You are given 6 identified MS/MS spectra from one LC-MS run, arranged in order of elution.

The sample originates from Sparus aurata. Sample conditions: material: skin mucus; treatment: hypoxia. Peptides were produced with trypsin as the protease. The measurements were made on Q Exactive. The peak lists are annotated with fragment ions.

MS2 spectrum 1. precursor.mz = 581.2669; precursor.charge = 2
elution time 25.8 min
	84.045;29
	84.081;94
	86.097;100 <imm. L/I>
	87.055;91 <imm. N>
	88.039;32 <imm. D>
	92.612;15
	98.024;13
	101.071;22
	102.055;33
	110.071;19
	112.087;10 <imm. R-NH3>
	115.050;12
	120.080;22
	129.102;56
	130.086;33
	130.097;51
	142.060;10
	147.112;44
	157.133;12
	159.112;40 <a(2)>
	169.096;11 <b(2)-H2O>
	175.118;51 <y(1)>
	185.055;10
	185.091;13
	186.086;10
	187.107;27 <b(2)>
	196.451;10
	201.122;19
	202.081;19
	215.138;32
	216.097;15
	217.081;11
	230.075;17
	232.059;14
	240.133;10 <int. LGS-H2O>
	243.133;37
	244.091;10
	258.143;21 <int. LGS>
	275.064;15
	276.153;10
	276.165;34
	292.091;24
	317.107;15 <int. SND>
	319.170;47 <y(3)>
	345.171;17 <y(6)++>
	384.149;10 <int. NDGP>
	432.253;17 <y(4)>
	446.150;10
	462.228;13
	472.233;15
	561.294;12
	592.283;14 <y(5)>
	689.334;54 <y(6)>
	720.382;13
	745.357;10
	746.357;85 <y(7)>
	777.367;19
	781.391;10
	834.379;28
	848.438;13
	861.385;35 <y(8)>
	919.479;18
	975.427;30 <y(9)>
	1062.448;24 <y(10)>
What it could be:
1. VSNDGPC(cam)LGSR (99%)
Calculated monoisotopic mass: 1160.5244 Da
Stretches of unproven order: G9-S10

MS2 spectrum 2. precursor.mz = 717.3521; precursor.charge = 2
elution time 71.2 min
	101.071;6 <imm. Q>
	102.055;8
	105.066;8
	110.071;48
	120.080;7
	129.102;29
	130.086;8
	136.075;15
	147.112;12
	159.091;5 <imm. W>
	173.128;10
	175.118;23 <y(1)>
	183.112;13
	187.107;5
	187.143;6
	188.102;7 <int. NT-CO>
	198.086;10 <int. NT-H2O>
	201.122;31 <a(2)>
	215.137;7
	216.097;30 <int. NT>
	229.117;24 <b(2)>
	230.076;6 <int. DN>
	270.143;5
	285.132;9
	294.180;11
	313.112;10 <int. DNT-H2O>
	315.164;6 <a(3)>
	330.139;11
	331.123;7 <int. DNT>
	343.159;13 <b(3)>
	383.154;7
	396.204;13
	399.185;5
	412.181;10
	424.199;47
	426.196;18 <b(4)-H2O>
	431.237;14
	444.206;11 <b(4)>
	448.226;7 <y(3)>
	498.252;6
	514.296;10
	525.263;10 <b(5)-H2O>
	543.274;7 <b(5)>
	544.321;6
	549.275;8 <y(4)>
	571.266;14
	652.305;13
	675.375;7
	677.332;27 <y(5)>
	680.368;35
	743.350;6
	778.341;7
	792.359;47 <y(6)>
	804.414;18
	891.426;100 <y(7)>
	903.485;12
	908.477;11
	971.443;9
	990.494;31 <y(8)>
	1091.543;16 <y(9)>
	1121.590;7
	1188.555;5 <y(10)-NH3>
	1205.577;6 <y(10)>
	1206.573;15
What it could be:
1. LDNTVVDQTSWR (99%)
Calculated monoisotopic mass: 1432.6947 Da
Stretches of unproven order: L1-D2, S10-W11

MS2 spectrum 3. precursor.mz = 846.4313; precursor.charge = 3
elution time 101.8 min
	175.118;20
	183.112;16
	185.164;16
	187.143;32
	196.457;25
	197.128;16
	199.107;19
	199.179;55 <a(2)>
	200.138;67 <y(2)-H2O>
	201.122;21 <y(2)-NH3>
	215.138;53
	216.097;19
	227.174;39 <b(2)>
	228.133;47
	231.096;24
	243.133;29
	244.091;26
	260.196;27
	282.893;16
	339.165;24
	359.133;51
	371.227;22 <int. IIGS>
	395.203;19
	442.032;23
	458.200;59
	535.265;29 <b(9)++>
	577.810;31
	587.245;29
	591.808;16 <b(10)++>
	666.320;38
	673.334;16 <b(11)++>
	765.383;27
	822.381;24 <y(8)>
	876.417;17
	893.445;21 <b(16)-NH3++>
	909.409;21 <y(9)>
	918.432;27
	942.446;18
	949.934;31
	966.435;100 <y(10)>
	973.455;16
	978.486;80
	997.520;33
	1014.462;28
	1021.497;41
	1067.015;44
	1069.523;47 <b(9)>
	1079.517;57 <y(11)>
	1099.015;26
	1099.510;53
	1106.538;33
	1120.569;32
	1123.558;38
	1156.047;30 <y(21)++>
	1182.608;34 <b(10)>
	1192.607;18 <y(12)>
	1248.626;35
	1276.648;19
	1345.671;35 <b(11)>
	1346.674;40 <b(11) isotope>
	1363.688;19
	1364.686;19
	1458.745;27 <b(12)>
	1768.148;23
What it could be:
1. LLVNEDDRNIYIIGSSSDVSEAK (90%)
Calculated monoisotopic mass: 2536.2657 Da
Stretches of unproven order: V3-N9, S16-K23

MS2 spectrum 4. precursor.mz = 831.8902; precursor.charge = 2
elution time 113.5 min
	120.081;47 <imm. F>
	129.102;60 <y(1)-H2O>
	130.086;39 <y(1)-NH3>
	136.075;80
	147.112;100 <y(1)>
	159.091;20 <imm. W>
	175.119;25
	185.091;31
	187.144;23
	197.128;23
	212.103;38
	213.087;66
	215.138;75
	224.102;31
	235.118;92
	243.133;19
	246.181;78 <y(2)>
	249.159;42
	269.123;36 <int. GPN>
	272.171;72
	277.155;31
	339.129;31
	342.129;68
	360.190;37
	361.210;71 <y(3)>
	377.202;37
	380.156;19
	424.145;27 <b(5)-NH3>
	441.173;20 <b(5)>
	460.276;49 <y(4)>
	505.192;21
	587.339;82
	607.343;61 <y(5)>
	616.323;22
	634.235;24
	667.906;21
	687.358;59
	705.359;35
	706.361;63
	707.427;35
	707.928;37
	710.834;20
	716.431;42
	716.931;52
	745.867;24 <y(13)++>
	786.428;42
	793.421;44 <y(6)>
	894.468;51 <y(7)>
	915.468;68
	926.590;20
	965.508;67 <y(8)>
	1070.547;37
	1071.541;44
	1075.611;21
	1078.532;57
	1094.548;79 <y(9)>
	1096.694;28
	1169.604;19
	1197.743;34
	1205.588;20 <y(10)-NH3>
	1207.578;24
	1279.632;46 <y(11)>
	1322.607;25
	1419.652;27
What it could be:
1. DGPNGQEATWFVDVK (99%)
Calculated monoisotopic mass: 1661.7686 Da
Stretches of unproven order: D1-G2, P3-N4

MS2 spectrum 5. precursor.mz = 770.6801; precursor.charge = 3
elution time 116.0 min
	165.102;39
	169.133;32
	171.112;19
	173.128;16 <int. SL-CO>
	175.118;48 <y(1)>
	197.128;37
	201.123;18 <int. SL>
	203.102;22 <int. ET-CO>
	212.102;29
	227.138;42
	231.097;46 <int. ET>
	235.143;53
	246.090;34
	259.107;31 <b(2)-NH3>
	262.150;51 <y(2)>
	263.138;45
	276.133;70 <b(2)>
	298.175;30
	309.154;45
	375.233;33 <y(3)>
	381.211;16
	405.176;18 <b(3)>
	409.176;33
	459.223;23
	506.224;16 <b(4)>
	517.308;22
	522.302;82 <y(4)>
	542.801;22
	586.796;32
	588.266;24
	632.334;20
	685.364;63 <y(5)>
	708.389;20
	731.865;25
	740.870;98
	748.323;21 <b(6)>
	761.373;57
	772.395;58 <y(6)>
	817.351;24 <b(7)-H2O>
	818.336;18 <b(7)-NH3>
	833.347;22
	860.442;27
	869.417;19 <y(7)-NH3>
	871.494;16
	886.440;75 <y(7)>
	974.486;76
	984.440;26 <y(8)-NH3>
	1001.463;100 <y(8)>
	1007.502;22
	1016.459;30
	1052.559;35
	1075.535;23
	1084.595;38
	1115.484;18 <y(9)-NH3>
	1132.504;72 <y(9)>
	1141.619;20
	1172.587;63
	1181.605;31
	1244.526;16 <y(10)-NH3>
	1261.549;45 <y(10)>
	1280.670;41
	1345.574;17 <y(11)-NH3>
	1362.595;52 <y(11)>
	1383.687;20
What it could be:
1. FQETNQSLTEMDNSYFLSR (99%)
Calculated monoisotopic mass: 2309.0270 Da
Stretches of unproven order: F1-Q2, N5-Q6, S7-L8

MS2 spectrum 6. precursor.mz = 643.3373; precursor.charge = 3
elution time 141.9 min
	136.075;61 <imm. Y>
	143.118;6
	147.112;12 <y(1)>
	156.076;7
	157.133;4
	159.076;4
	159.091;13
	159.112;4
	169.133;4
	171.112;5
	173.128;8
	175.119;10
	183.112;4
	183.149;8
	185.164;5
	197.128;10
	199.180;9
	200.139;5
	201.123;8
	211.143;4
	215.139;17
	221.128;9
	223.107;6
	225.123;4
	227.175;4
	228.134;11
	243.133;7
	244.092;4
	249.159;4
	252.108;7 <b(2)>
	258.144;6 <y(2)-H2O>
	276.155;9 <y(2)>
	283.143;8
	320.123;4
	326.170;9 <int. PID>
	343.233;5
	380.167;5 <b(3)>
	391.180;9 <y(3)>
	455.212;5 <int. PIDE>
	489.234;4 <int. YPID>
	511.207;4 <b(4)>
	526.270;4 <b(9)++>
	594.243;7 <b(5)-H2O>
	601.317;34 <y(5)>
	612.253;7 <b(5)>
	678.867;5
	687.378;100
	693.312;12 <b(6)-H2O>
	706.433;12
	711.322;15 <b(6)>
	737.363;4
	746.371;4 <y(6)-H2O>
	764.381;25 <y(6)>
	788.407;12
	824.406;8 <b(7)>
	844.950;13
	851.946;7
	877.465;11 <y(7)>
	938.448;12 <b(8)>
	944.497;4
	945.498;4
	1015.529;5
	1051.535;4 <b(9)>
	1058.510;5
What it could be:
1. NHQMTVLNLLYPIDEK (99%)
Calculated monoisotopic mass: 1926.9873 Da
Stretches of unproven order: N1-H2, P12-I13